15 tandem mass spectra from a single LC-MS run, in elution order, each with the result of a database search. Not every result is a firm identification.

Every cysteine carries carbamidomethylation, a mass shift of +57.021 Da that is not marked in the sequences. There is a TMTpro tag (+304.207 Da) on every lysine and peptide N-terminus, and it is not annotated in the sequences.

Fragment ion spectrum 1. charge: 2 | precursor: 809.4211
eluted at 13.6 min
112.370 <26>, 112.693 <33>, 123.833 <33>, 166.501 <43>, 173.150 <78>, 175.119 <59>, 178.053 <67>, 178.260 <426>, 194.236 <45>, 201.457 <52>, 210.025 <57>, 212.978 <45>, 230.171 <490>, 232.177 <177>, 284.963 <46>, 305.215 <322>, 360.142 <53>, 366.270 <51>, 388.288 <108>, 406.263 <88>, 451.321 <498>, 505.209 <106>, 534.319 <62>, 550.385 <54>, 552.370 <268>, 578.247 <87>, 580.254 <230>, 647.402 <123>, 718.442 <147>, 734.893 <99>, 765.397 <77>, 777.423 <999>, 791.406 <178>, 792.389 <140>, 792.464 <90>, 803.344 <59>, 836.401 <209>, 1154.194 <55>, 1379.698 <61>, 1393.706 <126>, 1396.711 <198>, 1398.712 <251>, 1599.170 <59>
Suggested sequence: TQLAPHSEQM[Oxidation]R (prob. 90%)
Modified residues: oxidation on M10
Bond coverage: 6 of 10
Assigned peaks: 175.119 y1, 305.215 cleaved tag, 406.263 b1, 534.319 b2, 647.402 b3, 718.442 b4, 777.423 precursor-CH4SO++, 803.344 y6, 836.401 y7-CH4SO

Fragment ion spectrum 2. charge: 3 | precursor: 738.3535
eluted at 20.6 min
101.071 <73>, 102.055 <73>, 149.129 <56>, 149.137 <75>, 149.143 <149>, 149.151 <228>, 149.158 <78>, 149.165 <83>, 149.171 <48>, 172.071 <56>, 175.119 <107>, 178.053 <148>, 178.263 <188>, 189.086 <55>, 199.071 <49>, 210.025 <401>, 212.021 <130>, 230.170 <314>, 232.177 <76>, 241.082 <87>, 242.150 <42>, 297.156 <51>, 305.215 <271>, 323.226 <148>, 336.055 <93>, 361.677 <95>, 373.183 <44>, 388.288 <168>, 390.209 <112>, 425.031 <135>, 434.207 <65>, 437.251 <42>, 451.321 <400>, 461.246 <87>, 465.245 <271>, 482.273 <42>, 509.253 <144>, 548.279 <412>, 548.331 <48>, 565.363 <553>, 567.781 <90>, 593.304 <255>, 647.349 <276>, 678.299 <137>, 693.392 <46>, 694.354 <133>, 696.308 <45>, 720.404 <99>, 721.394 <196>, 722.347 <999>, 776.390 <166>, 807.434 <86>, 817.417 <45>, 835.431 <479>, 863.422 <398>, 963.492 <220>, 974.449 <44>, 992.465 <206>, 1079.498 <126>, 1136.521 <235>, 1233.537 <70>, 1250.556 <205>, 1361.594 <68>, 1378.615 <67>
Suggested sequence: CQEIQNGSESEVSASQR (prob. 99%)
Modified residues: only the fixed ones
Bond coverage: 15 of 16
Assigned peaks: 101.071 imm Q, 102.055 imm E, 172.071 NG internal, 175.119 y1, 242.150 IQ internal, 305.215 cleaved tag, 373.183 y3-NH3, 390.209 y3, 437.251 a1, 461.246 y4, 465.245 b1, 548.279 y5, 593.304 b2, 647.349 y6, 694.354 a3, 722.347 b3, 776.390 y7, 807.434 a4, 817.417 b4-H2O, 835.431 b4, 863.422 y8, 963.492 b5, 974.449 y9-H2O, 992.465 y9, 1079.498 y10, 1136.521 y11, 1233.537 y12-NH3, 1250.556 y12, 1361.594 y13-NH3, 1378.615 y13

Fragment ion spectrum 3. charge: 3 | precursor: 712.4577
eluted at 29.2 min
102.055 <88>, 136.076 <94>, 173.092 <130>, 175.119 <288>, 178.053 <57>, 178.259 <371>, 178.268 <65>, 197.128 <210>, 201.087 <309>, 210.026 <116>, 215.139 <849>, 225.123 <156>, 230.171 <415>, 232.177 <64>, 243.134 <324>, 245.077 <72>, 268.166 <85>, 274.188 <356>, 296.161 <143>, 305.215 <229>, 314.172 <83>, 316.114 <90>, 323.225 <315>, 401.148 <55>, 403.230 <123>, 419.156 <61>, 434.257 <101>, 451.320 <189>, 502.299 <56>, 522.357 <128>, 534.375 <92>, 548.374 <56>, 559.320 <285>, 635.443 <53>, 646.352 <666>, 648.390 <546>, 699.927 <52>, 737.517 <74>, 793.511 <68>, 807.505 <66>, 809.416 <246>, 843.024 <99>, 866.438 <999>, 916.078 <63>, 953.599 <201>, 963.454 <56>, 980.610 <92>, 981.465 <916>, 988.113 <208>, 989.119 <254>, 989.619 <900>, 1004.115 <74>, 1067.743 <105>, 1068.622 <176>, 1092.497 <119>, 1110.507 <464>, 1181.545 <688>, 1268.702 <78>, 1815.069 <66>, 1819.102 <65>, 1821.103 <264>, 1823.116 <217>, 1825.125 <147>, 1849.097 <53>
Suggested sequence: KSEDKLAK (prob. 90%)
Modified residues: only the fixed ones
Bond coverage: 6 of 7
Assigned peaks: 102.055 imm E, 305.215 cleaved tag, 451.320 y1, 522.357 y2, 534.375 y4++, 635.443 y3, 699.927 y7++, 737.517 b1, 807.505 b6++, 843.024 b7++, 953.599 b3, 1067.743 y4, 1068.622 b4

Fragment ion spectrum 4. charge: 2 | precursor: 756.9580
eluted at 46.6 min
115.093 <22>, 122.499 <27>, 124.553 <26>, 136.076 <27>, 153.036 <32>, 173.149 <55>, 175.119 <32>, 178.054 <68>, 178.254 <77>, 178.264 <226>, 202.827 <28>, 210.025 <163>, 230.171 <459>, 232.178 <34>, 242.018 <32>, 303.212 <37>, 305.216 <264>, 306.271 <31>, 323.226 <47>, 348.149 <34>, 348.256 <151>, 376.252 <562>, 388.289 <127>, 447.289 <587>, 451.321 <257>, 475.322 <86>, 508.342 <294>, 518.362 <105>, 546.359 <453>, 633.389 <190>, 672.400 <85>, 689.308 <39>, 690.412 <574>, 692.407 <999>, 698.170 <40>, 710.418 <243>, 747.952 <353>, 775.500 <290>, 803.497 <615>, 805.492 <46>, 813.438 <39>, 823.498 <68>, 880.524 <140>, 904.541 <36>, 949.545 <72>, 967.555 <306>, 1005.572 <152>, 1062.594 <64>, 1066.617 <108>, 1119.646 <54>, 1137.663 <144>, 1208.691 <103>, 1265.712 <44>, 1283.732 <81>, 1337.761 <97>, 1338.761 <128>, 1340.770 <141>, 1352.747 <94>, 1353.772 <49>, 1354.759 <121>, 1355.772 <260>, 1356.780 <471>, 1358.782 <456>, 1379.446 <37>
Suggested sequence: AASRRSEK (prob. 30%); alternatively none of these (prob. 70%)
Assigned peaks: 305.216 cleaved tag, 348.256 a1, 376.252 b1, 447.289 b2, 451.321 y1, 672.400 b4-H2O, 690.412 b4, 747.952 precursor-H2O++, 805.492 y4-H2O, 823.498 y4, 1062.594 b7, 1066.617 y6, 1119.646 y7-H2O, 1137.663 y7

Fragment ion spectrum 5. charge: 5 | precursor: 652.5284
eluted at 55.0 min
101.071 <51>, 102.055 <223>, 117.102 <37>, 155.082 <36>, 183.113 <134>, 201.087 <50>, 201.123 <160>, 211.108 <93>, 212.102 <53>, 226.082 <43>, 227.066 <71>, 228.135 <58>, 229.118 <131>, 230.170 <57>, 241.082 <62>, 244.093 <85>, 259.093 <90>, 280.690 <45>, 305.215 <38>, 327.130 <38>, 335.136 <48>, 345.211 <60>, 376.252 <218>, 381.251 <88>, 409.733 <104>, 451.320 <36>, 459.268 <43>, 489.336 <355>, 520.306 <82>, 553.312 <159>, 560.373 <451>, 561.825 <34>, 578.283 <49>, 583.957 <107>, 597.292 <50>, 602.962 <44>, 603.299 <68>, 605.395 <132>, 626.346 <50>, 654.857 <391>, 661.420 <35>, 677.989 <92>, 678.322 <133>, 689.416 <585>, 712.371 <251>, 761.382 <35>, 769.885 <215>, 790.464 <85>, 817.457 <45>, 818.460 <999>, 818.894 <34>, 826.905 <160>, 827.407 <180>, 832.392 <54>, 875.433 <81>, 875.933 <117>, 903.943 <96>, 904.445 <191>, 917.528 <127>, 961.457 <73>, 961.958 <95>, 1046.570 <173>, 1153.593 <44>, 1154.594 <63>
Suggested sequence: ALAEEVEVQDGPNDDGEM[Oxidation]FMRPGK (prob. 80%); alternatively ALAEEVEVQDGPNDDGEMFM[Oxidation]RPGK (prob. 10%)
Assigned peaks (first sequence): 101.071 imm Q, 102.055 imm E, 155.082 GP internal, 201.087 AE internal, 201.123 EV-CO internal, 211.108 EV-H2O internal, 212.102 PN internal, 228.135 VQ internal, 229.118 EV internal, 241.082 EE-H2O internal, 244.093 QD internal, 259.093 EE internal, 305.215 cleaved tag, 327.130 PND internal, 376.252 b1, 381.251 y4++, 451.320 y1, 489.336 b2, 520.306 y6++, 560.373 b3, 605.395 y3, 661.420 a4, 689.416 b4, 790.464 a5, 818.460 b5, 917.528 b6, 1046.570 b7

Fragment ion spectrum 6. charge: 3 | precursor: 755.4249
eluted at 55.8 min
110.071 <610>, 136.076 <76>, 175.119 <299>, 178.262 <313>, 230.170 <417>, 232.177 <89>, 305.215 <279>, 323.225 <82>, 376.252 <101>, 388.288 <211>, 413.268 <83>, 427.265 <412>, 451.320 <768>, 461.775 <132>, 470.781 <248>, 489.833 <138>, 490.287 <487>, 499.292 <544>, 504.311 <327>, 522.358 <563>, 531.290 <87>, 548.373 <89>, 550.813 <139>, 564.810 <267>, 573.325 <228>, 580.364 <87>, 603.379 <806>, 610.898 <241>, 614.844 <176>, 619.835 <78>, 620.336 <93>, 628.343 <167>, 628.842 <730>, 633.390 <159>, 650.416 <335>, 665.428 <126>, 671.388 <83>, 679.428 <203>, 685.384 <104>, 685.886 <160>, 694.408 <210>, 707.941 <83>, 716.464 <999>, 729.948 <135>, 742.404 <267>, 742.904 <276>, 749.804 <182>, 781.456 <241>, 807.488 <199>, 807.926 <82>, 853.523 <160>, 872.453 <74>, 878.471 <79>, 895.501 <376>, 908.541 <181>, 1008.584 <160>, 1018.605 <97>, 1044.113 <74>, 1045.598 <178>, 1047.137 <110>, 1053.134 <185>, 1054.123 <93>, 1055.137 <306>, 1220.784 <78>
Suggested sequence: AGAVLHSGMQINMQAK (prob. 99%)
Modified residues: only the fixed ones
Bond coverage: 14 of 15
Assigned peaks: 110.071 imm H, 305.215 cleaved tag, 376.252 b1, 427.265 b6++, 451.320 y1, 461.775 b7-H2O++, 470.781 b7++, 490.287 b8-H2O++, 499.292 b8++, 504.311 b3, 522.358 y2, 564.810 b9++, 603.379 b4, 619.835 b10-H2O++, 620.336 b10-H2O++ M+1, 628.842 b10++, 633.390 y3-NH3, 650.416 y3, 685.384 b11++, 685.886 b11++ M+1, 716.464 b5, 742.404 b12++, 742.904 b12++ M+1, 781.456 y4, 807.926 b13++, 853.523 b6, 878.471 y5-NH3, 895.501 y5, 1008.584 y6

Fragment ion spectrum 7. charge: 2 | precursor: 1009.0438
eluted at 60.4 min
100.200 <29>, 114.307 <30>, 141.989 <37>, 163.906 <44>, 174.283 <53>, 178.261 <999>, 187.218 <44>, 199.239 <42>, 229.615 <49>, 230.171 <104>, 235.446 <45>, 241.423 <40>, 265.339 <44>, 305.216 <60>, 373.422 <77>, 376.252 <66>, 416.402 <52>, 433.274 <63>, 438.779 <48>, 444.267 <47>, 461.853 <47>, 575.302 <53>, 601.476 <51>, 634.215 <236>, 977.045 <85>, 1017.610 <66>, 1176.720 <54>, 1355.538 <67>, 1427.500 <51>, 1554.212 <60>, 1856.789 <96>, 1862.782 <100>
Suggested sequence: no peptide assigned

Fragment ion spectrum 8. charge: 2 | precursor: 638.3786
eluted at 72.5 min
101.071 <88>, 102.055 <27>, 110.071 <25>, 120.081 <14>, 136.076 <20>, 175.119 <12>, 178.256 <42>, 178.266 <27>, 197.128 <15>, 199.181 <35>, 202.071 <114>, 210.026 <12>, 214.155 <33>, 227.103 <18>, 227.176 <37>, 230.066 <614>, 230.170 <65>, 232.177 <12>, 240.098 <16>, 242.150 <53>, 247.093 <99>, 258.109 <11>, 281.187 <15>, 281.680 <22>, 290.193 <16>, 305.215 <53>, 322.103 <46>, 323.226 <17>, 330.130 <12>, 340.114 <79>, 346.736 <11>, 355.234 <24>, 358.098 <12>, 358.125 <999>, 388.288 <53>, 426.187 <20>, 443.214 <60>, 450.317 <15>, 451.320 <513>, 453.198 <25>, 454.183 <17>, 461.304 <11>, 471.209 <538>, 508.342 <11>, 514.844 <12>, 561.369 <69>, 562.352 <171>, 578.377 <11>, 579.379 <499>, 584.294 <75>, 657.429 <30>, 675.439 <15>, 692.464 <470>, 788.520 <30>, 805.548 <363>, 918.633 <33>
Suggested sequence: no confident match

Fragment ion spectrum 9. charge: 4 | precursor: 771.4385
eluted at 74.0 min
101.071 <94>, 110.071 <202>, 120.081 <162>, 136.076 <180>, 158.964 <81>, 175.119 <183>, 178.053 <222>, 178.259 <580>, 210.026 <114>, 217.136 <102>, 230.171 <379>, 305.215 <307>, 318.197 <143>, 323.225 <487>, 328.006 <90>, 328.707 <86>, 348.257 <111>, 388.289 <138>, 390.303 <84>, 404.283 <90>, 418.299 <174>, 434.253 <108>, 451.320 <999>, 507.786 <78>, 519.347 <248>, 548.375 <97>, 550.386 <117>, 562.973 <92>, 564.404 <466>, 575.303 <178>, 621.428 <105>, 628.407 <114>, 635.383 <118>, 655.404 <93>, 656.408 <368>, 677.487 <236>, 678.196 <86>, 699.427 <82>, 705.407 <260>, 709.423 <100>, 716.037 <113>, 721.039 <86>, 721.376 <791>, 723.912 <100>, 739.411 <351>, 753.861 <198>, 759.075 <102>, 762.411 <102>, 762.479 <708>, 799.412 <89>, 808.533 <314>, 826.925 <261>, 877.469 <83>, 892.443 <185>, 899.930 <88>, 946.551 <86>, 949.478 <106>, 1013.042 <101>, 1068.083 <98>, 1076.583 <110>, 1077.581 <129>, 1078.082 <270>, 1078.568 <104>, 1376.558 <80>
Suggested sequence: no confident match

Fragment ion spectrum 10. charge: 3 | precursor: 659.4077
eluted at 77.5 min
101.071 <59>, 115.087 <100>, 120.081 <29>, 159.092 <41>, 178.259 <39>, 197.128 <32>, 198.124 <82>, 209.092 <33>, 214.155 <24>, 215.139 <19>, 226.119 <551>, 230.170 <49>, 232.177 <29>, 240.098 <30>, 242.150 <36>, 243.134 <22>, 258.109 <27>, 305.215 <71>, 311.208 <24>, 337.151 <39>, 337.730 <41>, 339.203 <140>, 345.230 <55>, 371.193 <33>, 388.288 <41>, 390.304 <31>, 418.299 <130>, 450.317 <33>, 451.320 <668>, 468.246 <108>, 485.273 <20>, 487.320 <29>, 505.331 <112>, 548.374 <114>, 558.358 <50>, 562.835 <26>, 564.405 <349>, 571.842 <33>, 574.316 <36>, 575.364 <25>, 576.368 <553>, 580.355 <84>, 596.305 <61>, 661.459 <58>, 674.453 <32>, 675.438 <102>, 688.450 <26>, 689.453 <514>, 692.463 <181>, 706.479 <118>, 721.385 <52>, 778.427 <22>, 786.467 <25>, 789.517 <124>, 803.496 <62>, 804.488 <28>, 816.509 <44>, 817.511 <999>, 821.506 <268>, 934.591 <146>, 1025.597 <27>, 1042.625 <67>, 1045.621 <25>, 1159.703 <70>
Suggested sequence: LSALQPQIEQLK (prob. 99%)
Modified residues: only the fixed ones
Bond coverage: 10 of 11
Assigned peaks: 101.071 imm Q, 198.124 QP-CO internal, 214.155 LQ-CO internal, 215.139 IE-CO internal, 226.119 QP internal, 240.098 EQ-H2O internal, 242.150 LQ internal, 243.134 IE internal, 258.109 EQ internal, 305.215 cleaved tag, 339.203 LQP internal, 371.193 QIE internal, 390.304 a1, 418.299 b1, 451.320 y1, 468.246 PQIE internal, 487.320 b2-H2O, 505.331 b2, 548.374 a3, 558.358 b3-H2O, 564.405 y2, 571.842 y7-NH3++, 576.368 b3, 580.355 y7++, 596.305 PQIEQ internal, 661.459 a4, 674.453 y3-H2O, 675.438 y3-NH3, 689.453 b4, 692.463 y3, 789.517 a5, 803.496 y4-H2O, 817.511 b5, 821.506 y4, 934.591 y5, 1025.597 b7-NH3, 1042.625 b7, 1045.621 y6-NH3, 1159.703 y7

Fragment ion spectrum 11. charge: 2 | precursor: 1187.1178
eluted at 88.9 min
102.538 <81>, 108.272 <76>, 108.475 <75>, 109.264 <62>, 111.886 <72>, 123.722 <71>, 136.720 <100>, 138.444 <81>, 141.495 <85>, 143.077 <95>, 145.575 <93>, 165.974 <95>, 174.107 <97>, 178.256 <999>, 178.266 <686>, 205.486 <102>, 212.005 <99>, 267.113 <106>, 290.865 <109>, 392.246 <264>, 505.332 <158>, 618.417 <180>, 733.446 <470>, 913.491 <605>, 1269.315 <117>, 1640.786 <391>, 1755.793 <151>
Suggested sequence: SLLDGYYWSAPPPYLGNR (prob. 90%)
Modified residues: only the fixed ones
Bond coverage: 5 of 17
Assigned peaks: 392.246 b1, 505.332 b2, 618.417 b3, 733.446 b4, 913.491 y8, 1640.786 y14, 1755.793 y15

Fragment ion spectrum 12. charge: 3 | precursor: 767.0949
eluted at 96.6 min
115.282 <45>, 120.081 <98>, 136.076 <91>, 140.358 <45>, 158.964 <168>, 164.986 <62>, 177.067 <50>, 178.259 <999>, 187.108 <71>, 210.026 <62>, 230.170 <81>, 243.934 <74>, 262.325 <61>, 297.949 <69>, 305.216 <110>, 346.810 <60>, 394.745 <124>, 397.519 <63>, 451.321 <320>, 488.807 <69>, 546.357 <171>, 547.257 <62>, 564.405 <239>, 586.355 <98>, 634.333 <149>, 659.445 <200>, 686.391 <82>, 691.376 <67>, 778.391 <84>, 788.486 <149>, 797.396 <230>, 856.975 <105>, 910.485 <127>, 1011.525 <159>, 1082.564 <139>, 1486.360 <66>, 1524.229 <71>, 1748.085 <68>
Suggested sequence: VAALEASGTLATLYPGAFSR (prob. 90%)
Modified residues: only the fixed ones
Bond coverage: 8 of 19
Assigned peaks: 120.081 imm F, 136.076 imm Y, 305.216 cleaved tag, 546.357 b3, 634.333 y6, 659.445 b4, 788.486 b5, 797.396 y7, 910.485 y8, 1011.525 y9, 1082.564 y10

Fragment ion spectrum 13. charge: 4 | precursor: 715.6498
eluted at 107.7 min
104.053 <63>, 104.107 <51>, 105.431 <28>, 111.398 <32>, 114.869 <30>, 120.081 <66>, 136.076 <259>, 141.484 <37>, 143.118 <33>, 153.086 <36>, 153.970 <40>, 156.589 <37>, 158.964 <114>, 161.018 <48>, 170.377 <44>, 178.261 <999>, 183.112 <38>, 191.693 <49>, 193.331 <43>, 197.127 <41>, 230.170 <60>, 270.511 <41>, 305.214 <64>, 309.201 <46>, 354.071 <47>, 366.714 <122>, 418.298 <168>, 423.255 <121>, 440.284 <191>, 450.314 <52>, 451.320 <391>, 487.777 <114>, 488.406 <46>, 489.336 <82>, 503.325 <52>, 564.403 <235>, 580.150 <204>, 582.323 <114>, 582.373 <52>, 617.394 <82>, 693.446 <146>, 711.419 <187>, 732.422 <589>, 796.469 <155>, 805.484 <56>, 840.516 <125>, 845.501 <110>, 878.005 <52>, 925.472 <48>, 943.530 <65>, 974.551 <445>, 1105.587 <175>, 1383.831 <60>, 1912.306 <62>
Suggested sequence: unidentified

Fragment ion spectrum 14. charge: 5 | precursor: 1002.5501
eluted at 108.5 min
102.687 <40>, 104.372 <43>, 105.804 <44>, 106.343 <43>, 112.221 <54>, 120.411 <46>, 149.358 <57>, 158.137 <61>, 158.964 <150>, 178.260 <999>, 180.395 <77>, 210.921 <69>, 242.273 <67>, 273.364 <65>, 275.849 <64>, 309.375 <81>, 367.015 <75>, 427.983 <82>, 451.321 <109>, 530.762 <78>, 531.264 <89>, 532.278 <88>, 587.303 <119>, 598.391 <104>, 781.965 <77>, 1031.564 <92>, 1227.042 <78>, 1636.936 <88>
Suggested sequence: unidentified

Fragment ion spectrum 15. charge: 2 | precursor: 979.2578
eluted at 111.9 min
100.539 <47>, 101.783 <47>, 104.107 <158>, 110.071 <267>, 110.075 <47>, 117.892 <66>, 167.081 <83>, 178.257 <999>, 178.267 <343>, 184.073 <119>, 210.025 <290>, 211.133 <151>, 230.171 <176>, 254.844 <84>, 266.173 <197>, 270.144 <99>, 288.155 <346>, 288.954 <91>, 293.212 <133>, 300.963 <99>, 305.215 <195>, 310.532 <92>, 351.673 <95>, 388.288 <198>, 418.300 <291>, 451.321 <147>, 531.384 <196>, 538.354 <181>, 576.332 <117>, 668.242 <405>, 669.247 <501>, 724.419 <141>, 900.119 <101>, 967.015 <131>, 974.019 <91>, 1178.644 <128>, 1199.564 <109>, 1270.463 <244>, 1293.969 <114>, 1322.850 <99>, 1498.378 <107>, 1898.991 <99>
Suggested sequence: unassigned

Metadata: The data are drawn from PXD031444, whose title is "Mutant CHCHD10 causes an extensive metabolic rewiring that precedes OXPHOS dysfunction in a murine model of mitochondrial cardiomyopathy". The sample material stems from Mus musculus. Experimental condition: material: heart. The sample was digested using trypsin. Instrument: Orbitrap Fusion Lumos, HCD.